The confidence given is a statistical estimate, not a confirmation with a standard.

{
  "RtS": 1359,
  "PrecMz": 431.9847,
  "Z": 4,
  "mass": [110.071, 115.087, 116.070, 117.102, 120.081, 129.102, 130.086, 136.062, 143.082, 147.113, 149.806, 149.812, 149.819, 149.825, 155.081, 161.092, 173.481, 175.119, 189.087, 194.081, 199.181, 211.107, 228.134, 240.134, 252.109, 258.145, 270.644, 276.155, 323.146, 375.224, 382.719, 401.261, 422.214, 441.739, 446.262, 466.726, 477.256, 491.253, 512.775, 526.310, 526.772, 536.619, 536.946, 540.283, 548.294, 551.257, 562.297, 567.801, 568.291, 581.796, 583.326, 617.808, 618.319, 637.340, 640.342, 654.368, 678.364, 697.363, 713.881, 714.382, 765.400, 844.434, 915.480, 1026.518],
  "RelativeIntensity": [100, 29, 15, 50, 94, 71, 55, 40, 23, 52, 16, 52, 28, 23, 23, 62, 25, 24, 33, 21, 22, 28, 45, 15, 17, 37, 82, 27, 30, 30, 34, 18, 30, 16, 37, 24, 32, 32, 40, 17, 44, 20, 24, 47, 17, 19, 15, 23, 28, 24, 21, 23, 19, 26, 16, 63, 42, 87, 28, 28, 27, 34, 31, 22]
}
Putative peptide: VQAALRNQFGGHAVEK
Est. probability: 0.99
Modifications: none; Elemental formula: C75H121N25O22; Monoisotopic mass: 1723.9118 Da; Error: -1.2 ppm; Share of listed intensity explained: 39%; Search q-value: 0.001; Organism: Alicyclobacillus acidoterrestris; Stretches of unproven order: V1-Q2, L5-Q8, G11-H12
Assigned peaks:
m/z 110.071: imm H
m/z 120.081: imm F
m/z 697.363: y7
m/z 129.102: y1-H2O
m/z 130.086: y1-NH3
m/z 147.113: y1
m/z 228.134: b2
m/z 678.364: y12²⁺
m/z 446.262: y4
m/z 258.145: y2-H2O
m/z 844.434: y8
m/z 375.224: y3
m/z 323.146: int GGHA
m/z 714.382: y13²⁺+i
m/z 713.881: y13²⁺
m/z 211.107: b2-NH3
m/z 276.155: y2
m/z 252.109: int GGH
m/z 640.342: y6

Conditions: Source organism: Alicyclobacillus acidoterrestris. Cells ground in liquid nitrogen, lysed in urea buffer, TCA precipitated, trypsin digested, reduced and alkylated; phosphopeptides enriched; LC-MS/MS on Q Exactive HF. Conditions of this sample: material: cells; medium: AAM medium. Protease: trypsin. Data were collected with HCD fragmentation on Q Exactive HF.